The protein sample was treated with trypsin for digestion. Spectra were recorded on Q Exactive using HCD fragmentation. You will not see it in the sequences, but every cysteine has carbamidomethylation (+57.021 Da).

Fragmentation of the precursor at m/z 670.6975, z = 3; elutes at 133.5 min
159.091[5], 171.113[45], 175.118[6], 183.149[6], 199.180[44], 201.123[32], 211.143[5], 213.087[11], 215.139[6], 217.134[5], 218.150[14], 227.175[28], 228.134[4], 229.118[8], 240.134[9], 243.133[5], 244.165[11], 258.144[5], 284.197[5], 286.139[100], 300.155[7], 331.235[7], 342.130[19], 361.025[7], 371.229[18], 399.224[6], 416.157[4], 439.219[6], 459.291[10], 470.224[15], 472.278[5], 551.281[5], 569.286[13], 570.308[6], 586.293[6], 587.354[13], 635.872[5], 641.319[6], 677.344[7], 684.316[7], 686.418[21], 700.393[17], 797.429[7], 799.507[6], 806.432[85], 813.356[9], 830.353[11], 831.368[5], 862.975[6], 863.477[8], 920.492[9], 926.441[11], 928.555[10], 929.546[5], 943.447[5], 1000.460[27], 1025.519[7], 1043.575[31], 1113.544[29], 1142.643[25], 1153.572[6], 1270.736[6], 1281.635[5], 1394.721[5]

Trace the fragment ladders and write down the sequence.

The precursor, m/z 670.6975 with charge state 3+, has neutral mass 2009.071 Da.

y series, read from the C-terminus, starting from water plus a proton (19.018):
y2 218.150: +199.132 = a gap that may be A + K (this step gives no order)
y3 331.235: +113.085 = L/I
y4 459.291: +128.056 = Q
y5 587.354: +128.063 = Q
y6 686.418: +99.064 = V
y7 799.507: +113.089 = L/I
y8 928.555: +129.048 = E
y9 1043.575: +115.020 = D
y10 1142.643: +99.068 = V
y11 1270.736: +128.093 = K
Final y -> MH+: 739.34 = an unread stretch

Reading the b ions from the N-terminus, with a proton (1.007) as the start:
b2 171.113: +170.106 = a gap that may be A + V, or G + L/I (this step gives no order)
b3 286.139: +115.026 = D
b4 399.224: +113.085 = L/I

The complement of y 1270.736 lies 341.13 from b 399.224: an unread stretch

That gives [170.106 Da]DL[341.13 Da]KVDELVQQL[199.132 Da]; these steps do not settle the rest. L is written for L/I.

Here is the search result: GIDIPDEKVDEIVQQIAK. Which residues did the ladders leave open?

170.106: GI, 170.106 by calculation
341.13: PDE, 341.122 by calculation
199.132: AK, 199.132 by calculation
The whole peptide comes to 2009.068 Da, against 2009.071 measured.

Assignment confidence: 99%
Marked peaks: 286.139 [b3]; 806.432 [y14++]; 171.113 [b2]; 201.123 [y2-NH3]; 1043.575 [y9]; 1142.643 [y10]; 686.418 [y6]; 342.130 [PDE internal]; 371.229 [a4]; 700.393 [y12++]; 470.224 [PDEK internal]; 218.150 [y2]; 587.354 [y5]; 213.087 [PD internal]; 928.555 [y8]; 459.291 [y4]; 920.492 [y16++]; 863.477 [y15++ M+1]; 229.118 [ID internal]; 797.429 [y14-H2O++]; 684.316 [PDEKVD internal]; 331.235 [y3]; 862.975 [y15++]; 183.149 [IP-CO internal]; 1270.736 [y11]; 215.139 [EI-CO internal]; 399.224 [b4]; 799.507 [y7]; 635.872 [y11++]; 258.144 [a3]; 243.133 [EI internal]; 211.143 [IP internal]; 228.134 [VQ internal]